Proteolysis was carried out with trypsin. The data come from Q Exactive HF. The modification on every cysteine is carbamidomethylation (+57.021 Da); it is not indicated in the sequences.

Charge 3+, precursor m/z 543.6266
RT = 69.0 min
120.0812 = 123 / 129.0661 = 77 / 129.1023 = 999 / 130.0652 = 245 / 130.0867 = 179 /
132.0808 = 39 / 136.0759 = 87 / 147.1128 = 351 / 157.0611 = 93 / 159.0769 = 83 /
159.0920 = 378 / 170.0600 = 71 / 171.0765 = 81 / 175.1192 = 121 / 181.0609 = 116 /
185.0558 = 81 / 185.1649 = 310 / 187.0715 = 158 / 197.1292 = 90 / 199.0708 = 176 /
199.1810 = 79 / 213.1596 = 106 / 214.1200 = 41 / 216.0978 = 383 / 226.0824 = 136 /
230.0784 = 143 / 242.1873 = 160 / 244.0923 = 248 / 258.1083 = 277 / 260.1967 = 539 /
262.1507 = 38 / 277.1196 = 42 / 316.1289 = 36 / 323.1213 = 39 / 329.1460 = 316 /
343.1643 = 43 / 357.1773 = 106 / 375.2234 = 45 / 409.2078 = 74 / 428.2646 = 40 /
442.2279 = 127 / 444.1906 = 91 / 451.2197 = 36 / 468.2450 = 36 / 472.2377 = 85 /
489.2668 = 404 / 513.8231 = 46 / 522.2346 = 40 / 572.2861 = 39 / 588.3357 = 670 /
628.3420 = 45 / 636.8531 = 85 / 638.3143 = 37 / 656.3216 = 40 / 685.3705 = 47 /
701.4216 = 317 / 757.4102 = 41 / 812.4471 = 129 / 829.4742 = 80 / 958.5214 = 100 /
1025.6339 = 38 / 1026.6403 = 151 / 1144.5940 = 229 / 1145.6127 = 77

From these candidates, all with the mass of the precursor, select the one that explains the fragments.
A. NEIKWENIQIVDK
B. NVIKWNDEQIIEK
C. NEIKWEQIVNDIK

Candidate C: NEIKWEQIVNDIK.

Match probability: 99%
Matched peaks:
y1: 147.1128
y2: 260.1967
y3: 375.2234
y4: 489.2668
y5: 588.3357
y6: 701.4216
y7: 829.4742
y8: 958.5214
y9: 1144.5940
y10^2: 636.8531
b2: 244.0923
b3: 357.1773
y1-H2O: 129.1023
y1-NH3: 130.0867
y2-H2O: 242.1873
y4-NH3: 472.2377
y7-NH3: 812.4471
y10-NH3^2: 628.3420
b2-H2O: 226.0824
b4-NH3: 468.2450
a2: 216.0978
int IV-CO: 185.1649
int IV: 213.1596
int VN: 214.1200
int ND: 230.0784
int EQ: 258.1083
int WE: 316.1289
int VND: 329.1460
int IKW: 428.2646
int IVND: 442.2279
int WEQ: 444.1906
int KWEQ: 572.2861
Imm-W: 159.0920